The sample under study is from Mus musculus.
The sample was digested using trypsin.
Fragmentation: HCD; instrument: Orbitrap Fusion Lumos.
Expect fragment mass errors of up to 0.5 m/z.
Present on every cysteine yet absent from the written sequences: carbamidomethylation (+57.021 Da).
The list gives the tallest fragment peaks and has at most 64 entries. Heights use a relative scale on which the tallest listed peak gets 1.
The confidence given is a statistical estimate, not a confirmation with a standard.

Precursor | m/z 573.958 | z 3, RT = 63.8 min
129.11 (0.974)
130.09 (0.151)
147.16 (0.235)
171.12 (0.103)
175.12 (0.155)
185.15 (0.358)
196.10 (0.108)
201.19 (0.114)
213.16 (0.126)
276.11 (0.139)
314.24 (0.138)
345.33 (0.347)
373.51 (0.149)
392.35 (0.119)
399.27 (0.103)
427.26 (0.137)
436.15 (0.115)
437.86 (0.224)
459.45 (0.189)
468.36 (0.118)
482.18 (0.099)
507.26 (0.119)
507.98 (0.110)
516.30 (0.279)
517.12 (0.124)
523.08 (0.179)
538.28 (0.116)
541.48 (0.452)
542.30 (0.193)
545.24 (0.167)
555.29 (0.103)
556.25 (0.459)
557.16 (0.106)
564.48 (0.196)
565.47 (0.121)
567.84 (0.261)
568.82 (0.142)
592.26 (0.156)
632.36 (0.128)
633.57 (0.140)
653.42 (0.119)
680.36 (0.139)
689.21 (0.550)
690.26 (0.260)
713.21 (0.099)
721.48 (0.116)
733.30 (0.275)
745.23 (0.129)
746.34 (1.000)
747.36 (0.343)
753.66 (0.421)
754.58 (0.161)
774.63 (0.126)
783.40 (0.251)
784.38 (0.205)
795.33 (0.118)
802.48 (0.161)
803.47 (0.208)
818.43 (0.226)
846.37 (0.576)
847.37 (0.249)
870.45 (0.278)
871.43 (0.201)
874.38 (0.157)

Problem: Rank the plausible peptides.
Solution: SRWDSTLKGPGSLCR
P(correct): 99%

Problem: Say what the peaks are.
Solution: y1 175.12; y6^2 345.33; y8^2 437.86; y5 592.26; b5 632.36; y6 689.21; y6 M+1 690.26; b6 733.30; y7 746.34; y7 M+1 747.36; b7 846.37; b7 M+1 847.37; y8 874.38

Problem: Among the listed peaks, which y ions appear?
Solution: y1, y5, y6, y7 and y8.

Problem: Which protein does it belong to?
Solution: Midasin (Mdn1, A2ANY6), residues 3041 to 3055.